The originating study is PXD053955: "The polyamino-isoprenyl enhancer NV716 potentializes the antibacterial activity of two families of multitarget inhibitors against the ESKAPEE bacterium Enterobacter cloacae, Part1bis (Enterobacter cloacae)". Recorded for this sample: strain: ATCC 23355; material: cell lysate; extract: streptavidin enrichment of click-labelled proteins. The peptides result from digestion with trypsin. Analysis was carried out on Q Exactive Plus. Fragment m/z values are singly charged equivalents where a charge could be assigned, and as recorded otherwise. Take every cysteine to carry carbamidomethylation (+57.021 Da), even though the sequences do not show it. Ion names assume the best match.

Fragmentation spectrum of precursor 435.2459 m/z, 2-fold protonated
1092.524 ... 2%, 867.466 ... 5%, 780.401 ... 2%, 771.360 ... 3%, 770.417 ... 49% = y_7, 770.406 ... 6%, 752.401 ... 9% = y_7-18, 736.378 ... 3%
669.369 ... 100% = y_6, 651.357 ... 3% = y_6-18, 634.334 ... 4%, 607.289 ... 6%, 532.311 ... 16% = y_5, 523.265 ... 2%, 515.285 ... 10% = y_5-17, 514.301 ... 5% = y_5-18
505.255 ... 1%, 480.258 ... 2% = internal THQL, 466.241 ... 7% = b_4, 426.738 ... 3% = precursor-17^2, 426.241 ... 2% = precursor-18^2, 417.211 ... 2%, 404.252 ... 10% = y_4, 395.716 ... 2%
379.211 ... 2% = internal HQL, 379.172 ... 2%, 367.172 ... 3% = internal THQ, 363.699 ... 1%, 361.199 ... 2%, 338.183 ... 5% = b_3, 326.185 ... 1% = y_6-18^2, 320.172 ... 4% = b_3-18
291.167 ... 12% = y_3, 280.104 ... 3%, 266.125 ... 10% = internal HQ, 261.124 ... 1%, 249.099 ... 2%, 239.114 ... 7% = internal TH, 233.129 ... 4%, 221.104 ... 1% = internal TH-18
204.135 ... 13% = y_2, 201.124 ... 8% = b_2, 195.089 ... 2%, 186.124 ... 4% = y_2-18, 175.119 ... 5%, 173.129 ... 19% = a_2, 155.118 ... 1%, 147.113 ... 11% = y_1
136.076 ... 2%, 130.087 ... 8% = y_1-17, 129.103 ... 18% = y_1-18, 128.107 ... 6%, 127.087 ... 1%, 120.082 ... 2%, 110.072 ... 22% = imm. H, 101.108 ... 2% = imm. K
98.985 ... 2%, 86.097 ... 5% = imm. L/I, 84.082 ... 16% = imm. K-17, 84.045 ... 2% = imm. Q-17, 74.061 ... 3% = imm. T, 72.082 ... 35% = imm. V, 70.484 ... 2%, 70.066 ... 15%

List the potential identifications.
VTHQLSGK
ID confidence: confident, 99%
Alternatives: none

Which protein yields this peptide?
Phosphoenolpyruvate carboxykinase (ATP) (pckA, A0A411IME6), residues 108 to 115.